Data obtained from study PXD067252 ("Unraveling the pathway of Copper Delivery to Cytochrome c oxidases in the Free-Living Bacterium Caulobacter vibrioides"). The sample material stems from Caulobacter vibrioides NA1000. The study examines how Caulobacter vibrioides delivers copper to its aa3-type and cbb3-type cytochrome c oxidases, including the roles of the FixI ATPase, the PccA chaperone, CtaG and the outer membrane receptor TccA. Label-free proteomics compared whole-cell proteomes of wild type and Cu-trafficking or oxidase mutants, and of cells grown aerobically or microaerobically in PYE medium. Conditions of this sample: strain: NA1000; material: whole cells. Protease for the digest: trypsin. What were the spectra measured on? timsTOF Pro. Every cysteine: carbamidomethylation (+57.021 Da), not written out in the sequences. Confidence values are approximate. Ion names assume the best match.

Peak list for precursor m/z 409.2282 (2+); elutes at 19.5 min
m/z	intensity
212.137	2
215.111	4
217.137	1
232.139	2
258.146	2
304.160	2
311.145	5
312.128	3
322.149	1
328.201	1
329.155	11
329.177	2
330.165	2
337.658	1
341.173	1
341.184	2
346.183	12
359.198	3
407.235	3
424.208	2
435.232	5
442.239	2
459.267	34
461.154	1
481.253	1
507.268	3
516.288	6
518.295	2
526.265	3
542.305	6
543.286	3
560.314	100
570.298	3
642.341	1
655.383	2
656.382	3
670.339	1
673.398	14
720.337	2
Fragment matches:
232.139,y2
346.183,y3
459.267,y4
560.314,y5
673.398,y6
258.146,b3
215.111,y2-NH3
329.155,y3-NH3
442.239,y4-NH3
542.305,y5-H2O
543.286,y5-NH3
655.383,y6-H2O
328.201,y6-H2O^2
341.184,b4-H2O
Call: GSITINGR
Estimated confidence: 0.99
Alternative assignments: none found
Modifications: none
Calculated mass: 816.4454 Da
Precursor mass error: -4.3 ppm
Precursor neutral mass: 816.442 Da